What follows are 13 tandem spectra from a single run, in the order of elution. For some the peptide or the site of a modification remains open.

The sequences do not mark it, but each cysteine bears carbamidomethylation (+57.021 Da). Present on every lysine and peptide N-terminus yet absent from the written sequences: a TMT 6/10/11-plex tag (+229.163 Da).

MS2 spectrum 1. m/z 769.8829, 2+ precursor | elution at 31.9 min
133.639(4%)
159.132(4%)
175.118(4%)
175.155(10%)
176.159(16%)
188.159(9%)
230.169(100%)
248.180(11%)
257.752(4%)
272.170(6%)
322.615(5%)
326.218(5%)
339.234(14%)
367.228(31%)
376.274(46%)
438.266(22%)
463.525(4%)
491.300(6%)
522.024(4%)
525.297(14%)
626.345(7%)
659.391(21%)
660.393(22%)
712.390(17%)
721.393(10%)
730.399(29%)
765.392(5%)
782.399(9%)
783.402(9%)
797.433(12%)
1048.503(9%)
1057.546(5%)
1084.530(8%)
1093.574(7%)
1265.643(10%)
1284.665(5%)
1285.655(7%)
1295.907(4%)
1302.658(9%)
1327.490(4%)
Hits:
#1 HASTSS(+79.97)PADK, probability 0.80
#2 HASTS(+79.97)SPADK, probability 0.15
Positional isomers that this scan does not fully resolve.
Species: Homo sapiens
Precursor neutral mass: 1537.751 Da
Fragment assignments (first sequence): 230.17 -> tag ion; 339.23 -> a1; 367.23 -> b1; 376.27 -> y1; 438.27 -> b2; 491.30 -> y2; 525.30 -> b3; 626.35 -> b4; 659.39 -> y4; 782.40 -> b6-H3PO4

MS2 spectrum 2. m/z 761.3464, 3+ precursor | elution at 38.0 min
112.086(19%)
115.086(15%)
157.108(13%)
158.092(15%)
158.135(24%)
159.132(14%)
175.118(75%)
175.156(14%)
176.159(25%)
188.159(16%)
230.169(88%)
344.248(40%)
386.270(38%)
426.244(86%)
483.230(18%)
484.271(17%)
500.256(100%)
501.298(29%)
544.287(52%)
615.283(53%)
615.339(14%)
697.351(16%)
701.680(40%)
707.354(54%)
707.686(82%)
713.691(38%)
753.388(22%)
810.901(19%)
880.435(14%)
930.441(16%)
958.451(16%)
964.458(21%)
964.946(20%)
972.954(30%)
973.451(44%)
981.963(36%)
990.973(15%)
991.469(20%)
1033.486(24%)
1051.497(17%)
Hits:
#1 RDNSS(+79.97)FDKDDNQM(+15.99)R, probability 0.50
#2 RDNS(+79.97)SFDKDDNQM(+15.99)R, probability 0.50
Positional isomers that this scan does not fully resolve.
Species: Homo sapiens
Precursor neutral mass: 2281.017 Da
Fragment assignments (first sequence): 112.09 -> R-NH3 immonium; 157.11 -> y1-H2O; 158.09 -> y1-NH3; 175.12 -> y1; 230.17 -> tag ion; 386.27 -> b1; 484.27 -> b2-NH3; 500.26 -> y4-CH4SO; 501.30 -> b2; 615.28 -> y5-CH4SO; 615.34 -> b3; 753.39 -> b9-H3PO4^2; 810.90 -> b10-H3PO4^2; 1033.49 -> b7-H3PO4

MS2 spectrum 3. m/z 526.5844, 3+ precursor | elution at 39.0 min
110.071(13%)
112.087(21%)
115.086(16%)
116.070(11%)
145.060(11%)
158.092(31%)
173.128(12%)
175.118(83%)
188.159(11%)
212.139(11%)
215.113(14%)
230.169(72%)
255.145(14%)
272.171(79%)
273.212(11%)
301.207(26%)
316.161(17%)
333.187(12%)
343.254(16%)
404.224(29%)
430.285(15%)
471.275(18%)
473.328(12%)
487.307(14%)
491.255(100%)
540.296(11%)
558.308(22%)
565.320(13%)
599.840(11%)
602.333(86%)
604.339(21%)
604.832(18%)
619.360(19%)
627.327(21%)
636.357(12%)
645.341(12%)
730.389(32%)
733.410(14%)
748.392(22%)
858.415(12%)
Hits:
#1 ATS(+79.97)SSSGSLSATGR, probability 0.30
#2 AT(+79.97)SSSSGSLSATGR, probability 0.25
#3 ATSS(+79.97)SSGSLSATGR, probability 0.15
#4 ATSSS(+79.97)SGSLSATGR, probability 0.15
Positional isomers that this scan does not fully resolve.
Species: Homo sapiens
Precursor neutral mass: 1576.731 Da
Fragment assignments (first sequence): 112.09 -> R-NH3 immonium; 145.06 -> internal-SG; 158.09 -> y1-NH3; 175.12 -> y1; 215.11 -> y2-NH3; 230.17 -> tag ion; 273.21 -> a1; 301.21 -> b1; 316.16 -> y3-NH3; 333.19 -> y3; 404.22 -> y4; 471.28 -> b3-H3PO4; 491.26 -> y5; 558.31 -> b4-H3PO4; 604.34 -> y6; 645.34 -> b5-H3PO4; 730.39 -> y8-H2O; 748.39 -> y8

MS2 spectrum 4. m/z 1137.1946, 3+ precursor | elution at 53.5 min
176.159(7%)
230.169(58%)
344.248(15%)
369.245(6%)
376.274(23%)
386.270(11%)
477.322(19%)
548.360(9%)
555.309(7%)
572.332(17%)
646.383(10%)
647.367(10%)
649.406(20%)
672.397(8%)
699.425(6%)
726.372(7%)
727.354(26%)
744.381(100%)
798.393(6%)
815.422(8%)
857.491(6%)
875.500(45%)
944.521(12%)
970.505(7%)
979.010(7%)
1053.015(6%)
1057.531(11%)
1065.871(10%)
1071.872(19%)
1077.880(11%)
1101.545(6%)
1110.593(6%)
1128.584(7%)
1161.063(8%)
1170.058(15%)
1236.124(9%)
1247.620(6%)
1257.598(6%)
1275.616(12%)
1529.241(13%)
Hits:
#1 RGEGDAPFSEPGTTSTQRPS(+79.97)S(+79.97)PETATK, probability 0.20
#2 RGEGDAPFSEPGTTS(+79.97)TQRPSS(+79.97)PETATK, probability 0.15
#3 RGEGDAPFSEPGT(+79.97)TSTQRPSS(+79.97)PETATK, probability 0.15
#4 RGEGDAPFSEPGTT(+79.97)STQRPSS(+79.97)PETATK, probability 0.10
Positional isomers that this scan does not fully resolve.
Precursor neutral mass: 3408.562 Da
Fragment assignments (first sequence): 230.17 -> tag ion; 376.27 -> y1; 386.27 -> b1; 477.32 -> y2; 548.36 -> y3; 555.31 -> b3-NH3; 572.33 -> b3; 649.41 -> y4; 726.37 -> b5-H2O; 727.35 -> b5-NH3; 744.38 -> b5; 798.39 -> b6-NH3; 815.42 -> b6; 857.49 -> y6-H2O; 875.50 -> y6; 944.52 -> y7-H3PO4; 1247.62 -> a10; 1257.60 -> b10-H2O; 1275.62 -> b10

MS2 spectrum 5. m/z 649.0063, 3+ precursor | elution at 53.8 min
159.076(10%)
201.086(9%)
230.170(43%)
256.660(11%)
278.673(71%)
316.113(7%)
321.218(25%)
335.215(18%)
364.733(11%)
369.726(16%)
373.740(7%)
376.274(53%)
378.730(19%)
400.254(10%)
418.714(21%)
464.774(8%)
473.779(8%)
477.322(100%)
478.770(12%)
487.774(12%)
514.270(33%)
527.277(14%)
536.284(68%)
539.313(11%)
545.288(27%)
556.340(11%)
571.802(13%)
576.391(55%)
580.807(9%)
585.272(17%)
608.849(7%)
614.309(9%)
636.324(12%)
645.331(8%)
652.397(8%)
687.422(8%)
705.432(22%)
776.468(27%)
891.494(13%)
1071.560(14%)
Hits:
#1 RTS(+79.97)LSAEDAEVTK, probability 0.80
#2 RT(+79.97)SLSAEDAEVTK, probability 0.15
Positional isomers that this scan does not fully resolve.
Species: Homo sapiens
Precursor neutral mass: 1943.997 Da
Fragment assignments (first sequence): 159.08 -> internal-SA; 201.09 -> internal-AE; 230.17 -> tag ion; 278.67 -> b3-H3PO4^2; 316.11 -> internal-AED; 335.22 -> b4-H3PO4^2; 376.27 -> y1; 378.73 -> b5-H3PO4^2; 418.71 -> b5-H2O^2; 477.32 -> y2; 478.77 -> b7-H3PO4^2; 536.28 -> b8-H3PO4^2; 556.34 -> b3-H3PO4; 571.80 -> b9-H3PO4^2; 576.39 -> y3; 580.81 -> y9-H2O^2; 585.27 -> b8^2; 636.32 -> b10-H3PO4^2; 687.42 -> y4-H2O; 705.43 -> y4; 776.47 -> y5; 891.49 -> y6; 1071.56 -> b8-H3PO4

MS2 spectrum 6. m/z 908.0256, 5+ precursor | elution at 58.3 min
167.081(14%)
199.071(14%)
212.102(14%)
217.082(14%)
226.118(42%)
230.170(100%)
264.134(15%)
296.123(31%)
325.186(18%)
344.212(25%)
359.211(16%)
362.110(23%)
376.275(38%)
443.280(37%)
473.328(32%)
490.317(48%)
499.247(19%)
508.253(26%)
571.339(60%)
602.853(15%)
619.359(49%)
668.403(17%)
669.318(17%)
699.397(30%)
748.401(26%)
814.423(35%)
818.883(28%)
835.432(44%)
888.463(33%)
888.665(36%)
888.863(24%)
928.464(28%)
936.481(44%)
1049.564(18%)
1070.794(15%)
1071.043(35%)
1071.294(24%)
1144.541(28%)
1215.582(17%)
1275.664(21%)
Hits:
#1 NVQQDNSEAGTQPQVQTDAQQTSQSPPS(+79.97)PELTSEENK, probability 0.75
#2 NVQQDNSEAGTQPQVQTDAQQTSQS(+79.97)PPSPELTSEENK, probability 0.05
Positional isomers that this scan does not fully resolve.
Species: Homo sapiens
Precursor neutral mass: 4535.092 Da
Fragment assignments (first sequence): 199.07 -> internal-SE-H2O; 217.08 -> internal-SE; 226.12 -> internal-QP; 230.17 -> tag ion; 325.19 -> internal-PQV; 344.21 -> b1; 362.11 -> internal-PPS(+79.97); 376.28 -> y1; 443.28 -> b2; 490.32 -> y2; 571.34 -> b3; 619.36 -> y3; 669.32 -> internal-PQVQTD; 699.40 -> b4; 748.40 -> y4; 814.42 -> b5; 818.88 -> y12^2; 835.43 -> y5; 928.46 -> b6; 936.48 -> y6; 1049.56 -> y7; 1144.54 -> b8; 1215.58 -> b9; 1275.66 -> y9

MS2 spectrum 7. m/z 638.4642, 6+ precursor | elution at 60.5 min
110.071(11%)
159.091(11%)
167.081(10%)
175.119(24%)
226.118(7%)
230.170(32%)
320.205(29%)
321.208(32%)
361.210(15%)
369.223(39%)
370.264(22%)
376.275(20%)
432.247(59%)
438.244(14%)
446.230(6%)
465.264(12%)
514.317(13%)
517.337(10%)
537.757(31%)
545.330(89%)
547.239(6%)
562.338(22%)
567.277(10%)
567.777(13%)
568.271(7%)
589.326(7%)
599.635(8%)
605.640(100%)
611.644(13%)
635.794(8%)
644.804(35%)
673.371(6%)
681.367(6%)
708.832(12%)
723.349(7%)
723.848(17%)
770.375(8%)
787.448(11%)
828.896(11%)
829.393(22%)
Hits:
#1 REESPMDVDQPS(+79.97)PSAQDTQSIASDGTPQGEK, probability 0.20
#2 REESPMDVDQPSPSAQDTQSIASDGT(+79.97)PQGEK, probability 0.15
#3 REESPMDVDQPSPSAQDTQSIAS(+79.97)DGTPQGEK, probability 0.10
#4 REESPMDVDQPSPSAQDTQS(+79.97)IASDGTPQGEK, probability 0.05
Positional isomers that this scan does not fully resolve.
Precursor neutral mass: 3824.742 Da
Fragment assignments (first sequence): 230.17 -> tag ion; 376.28 -> y1; 537.76 -> b7^2; 562.34 -> y3; 635.79 -> b9-H2O^2; 644.80 -> b9^2; 673.37 -> y4-NH3; 708.83 -> b10^2; 787.45 -> y5

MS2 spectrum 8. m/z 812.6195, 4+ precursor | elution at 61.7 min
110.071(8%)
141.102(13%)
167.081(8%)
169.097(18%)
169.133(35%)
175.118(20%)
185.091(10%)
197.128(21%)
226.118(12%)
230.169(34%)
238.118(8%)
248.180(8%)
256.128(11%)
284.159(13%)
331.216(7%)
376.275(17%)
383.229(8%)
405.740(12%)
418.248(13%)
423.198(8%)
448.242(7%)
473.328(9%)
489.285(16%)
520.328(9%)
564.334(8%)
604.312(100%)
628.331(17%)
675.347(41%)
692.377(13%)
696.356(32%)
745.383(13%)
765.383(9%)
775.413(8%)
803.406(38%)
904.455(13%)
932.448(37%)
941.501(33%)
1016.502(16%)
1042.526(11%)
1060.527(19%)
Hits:
#1 TSADAQEPAS(+79.97)PVVSPQQSPPTS(+79.97)PHTWR, probability 0.30
#2 TSADAQEPASPVVSPQQS(+79.97)PPTS(+79.97)PHTWR, probability 0.30
#3 TSADAQEPASPVVS(+79.97)PQQSPPTS(+79.97)PHTWR, probability 0.25
Positional isomers that this scan does not fully resolve.
Species: Homo sapiens
Precursor neutral mass: 3246.449 Da
Fragment assignments (first sequence): 110.07 -> H immonium; 141.10 -> internal-PA-CO; 167.08 -> internal-SP-H2O; 169.10 -> internal-PA; 169.13 -> internal-PV-CO; 175.12 -> y1; 185.09 -> internal-SP; 197.13 -> internal-PV; 226.12 -> internal-PQ; 230.17 -> tag ion; 284.16 -> internal-VSP; 331.22 -> b1; 383.23 -> internal-PVVS; 418.25 -> b2; 489.29 -> b3; 604.31 -> b4; 675.35 -> b5; 696.36 -> y5; 765.38 -> y6-H3PO4; 775.41 -> a6; 803.41 -> b6; 904.46 -> a7; 932.45 -> b7; 1060.53 -> y9-H3PO4

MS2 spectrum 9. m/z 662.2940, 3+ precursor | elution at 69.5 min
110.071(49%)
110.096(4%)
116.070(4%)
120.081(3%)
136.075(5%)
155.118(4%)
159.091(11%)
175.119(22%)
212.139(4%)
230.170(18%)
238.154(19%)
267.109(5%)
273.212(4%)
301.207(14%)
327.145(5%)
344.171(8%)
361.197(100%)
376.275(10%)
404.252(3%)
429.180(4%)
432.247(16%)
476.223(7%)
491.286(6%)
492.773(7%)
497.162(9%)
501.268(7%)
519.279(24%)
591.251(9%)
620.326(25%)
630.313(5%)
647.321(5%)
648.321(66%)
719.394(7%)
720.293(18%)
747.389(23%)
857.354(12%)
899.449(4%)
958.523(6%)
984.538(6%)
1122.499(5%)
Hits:
#1 AMSEVTS(+79.97)LHEDDWR, probability 0.75
#2 AMSEVT(+79.97)SLHEDDWR, probability 0.20
Positional isomers that this scan does not fully resolve.
Species: Homo sapiens
Precursor neutral mass: 1983.860 Da
Fragment assignments (first sequence): 110.07 -> H immonium; 159.09 -> W immonium; 175.12 -> y1; 230.17 -> tag ion; 267.11 -> internal-HE; 273.21 -> a1; 301.21 -> b1; 344.17 -> y2-NH3; 361.20 -> y2; 404.25 -> a2; 429.18 -> y6^2; 432.25 -> b2; 476.22 -> y3; 491.29 -> a3; 497.16 -> internal-EVTS(+79.97); 501.27 -> b3-H2O; 519.28 -> b3; 591.25 -> y4; 620.33 -> a4; 630.31 -> b4-H2O; 648.32 -> b4; 719.39 -> a5; 720.29 -> y5; 747.39 -> b5; 857.35 -> y6

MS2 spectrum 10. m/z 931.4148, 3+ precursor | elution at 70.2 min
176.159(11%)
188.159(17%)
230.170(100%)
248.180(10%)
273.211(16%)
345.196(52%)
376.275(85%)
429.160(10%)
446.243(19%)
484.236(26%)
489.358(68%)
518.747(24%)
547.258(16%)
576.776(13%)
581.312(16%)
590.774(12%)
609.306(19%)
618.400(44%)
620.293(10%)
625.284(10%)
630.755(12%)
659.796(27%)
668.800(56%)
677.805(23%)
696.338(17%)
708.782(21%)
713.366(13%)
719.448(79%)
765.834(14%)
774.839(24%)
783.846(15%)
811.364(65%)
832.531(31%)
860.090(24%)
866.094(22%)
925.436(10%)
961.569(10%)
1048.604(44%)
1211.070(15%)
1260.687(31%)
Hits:
#1 DTYSDRS(+79.97)GSSS(+79.97)PDSEITELK, probability 0.65
#2 DTYSDRS(+79.97)GS(+79.97)SSPDSEITELK, probability 0.15
#3 DTYSDRS(+79.97)GSS(+79.97)SPDSEITELK, probability 0.10
#4 DTYSDRS(+79.97)GSSSPDS(+79.97)EITELK, probability 0.05
Positional isomers that this scan does not fully resolve.
Species: Homo sapiens
Precursor neutral mass: 2791.223 Da
Fragment assignments (first sequence): 230.17 -> tag ion; 345.20 -> b1; 376.28 -> y1; 429.16 -> internal-PDSE; 446.24 -> b2; 484.24 -> b6^2; 489.36 -> y2; 518.75 -> b7-H3PO4^2; 547.26 -> b8-H3PO4^2; 581.31 -> a3; 590.77 -> b9-H3PO4^2; 609.31 -> b3; 618.40 -> y3; 630.76 -> b9-H2O^2; 696.34 -> b4; 719.45 -> y4; 811.36 -> b5; 832.53 -> y5; 961.57 -> y6; 1048.60 -> y7; 1260.69 -> y9

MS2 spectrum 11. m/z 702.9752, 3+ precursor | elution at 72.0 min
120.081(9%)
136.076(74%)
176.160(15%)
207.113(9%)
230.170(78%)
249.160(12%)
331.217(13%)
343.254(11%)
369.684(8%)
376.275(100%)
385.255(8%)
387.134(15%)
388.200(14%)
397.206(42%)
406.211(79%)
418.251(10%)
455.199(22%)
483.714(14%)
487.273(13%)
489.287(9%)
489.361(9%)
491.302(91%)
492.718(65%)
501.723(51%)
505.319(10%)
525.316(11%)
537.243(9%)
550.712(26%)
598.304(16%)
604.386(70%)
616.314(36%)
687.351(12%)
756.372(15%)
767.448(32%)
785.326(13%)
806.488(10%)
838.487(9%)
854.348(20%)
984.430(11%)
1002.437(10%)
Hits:
#1 TSS(+79.97)EAS(+79.97)MDAAYLDK, probability 0.95
PTMs: phosphorylation on S3 and phosphorylation on S6
Formula: C77[13C]8H139N17[15N]2O36P2S
Bond coverage: 8 of 13
Species: Homo sapiens
Precursor neutral mass: 2105.904 Da
Fragment assignments: 136.08 -> Y immonium; 230.17 -> tag ion; 331.22 -> b1; 376.28 -> y1; 418.25 -> b2; 487.27 -> b3-H3PO4; 491.30 -> y2; 604.39 -> y3; 616.31 -> b4-H3PO4; 687.35 -> b5-H3PO4; 767.45 -> y4; 785.33 -> b5; 838.49 -> y5; 854.35 -> b6-H3PO4

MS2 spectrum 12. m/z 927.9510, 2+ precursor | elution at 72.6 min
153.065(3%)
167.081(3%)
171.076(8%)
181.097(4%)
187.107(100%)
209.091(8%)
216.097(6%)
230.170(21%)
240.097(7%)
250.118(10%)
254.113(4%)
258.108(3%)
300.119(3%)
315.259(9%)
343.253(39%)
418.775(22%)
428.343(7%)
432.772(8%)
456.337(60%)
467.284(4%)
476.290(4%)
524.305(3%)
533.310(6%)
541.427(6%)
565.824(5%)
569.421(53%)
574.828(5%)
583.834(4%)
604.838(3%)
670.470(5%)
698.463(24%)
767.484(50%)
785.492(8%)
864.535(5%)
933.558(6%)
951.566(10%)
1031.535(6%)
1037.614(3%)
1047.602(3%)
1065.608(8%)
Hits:
#1 LIIES(+79.97)PSNTSSTEPA, probability 0.95
PTMs: phosphorylation on S5
Formula: C73[13C]4H129N17[15N]O32P
Bond coverage: 5 of 14
Species: Homo sapiens
Precursor neutral mass: 1853.887 Da
Fragment assignments: 187.11 -> y2; 216.10 -> internal-NT; 230.17 -> tag ion; 315.26 -> a1; 343.25 -> b1; 428.34 -> a2; 456.34 -> b2; 541.43 -> a3; 569.42 -> b3; 670.47 -> a4; 698.46 -> b4; 767.48 -> b5-H3PO4; 864.54 -> b6-H3PO4; 951.57 -> b7-H3PO4; 1031.54 -> b7-H2O; 1065.61 -> b8-H3PO4

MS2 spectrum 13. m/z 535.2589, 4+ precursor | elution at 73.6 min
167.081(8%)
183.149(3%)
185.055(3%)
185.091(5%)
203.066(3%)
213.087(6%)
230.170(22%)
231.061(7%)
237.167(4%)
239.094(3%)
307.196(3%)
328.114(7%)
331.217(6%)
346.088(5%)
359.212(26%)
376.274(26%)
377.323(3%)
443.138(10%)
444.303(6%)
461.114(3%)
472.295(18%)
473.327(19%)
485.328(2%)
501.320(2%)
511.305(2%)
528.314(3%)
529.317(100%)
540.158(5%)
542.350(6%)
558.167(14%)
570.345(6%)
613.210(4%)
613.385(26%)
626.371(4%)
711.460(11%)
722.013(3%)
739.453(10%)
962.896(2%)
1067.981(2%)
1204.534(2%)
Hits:
#1 ELGPLPDDDDMAS(+79.97)PK, probability 0.99
PTMs: phosphorylation on S13
Formula: C83[13C]8H147N18[15N]2O34PS
Bond coverage: 7 of 14
Species: Homo sapiens
Precursor neutral mass: 2137.006 Da
Fragment assignments: 185.09 -> internal-PD-CO; 203.07 -> internal-DD-CO; 213.09 -> internal-PD; 230.17 -> tag ion; 231.06 -> internal-DD; 237.17 -> y2^2; 307.20 -> y4-H3PO4^2; 328.11 -> internal-PDD; 331.22 -> a1; 346.09 -> internal-DDD; 359.21 -> b1; 376.27 -> y1; 443.14 -> internal-PDDD; 444.30 -> a2; 461.11 -> internal-DDDD; 472.30 -> b2; 473.33 -> y2; 501.32 -> a3; 511.31 -> b3-H2O; 529.32 -> b3; 542.35 -> y3-H3PO4; 558.17 -> internal-PDDDD; 613.39 -> y4-H3PO4; 626.37 -> b4; 711.46 -> a5; 739.45 -> b5; 1204.53 -> y9-H3PO4

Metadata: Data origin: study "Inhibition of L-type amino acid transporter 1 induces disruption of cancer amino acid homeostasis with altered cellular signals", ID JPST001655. Source species: Homo sapiens. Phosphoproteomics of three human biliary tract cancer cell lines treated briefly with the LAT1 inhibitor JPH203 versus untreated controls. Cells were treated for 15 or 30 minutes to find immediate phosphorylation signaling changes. Recorded for this sample: material: biliary tract cancer cells; strain: KKU-055; time: 30 min; extract: Fe(III)-IMAC phosphopeptide enrichment. Protease: trypsin. For these measurements the instrument was Q Exactive.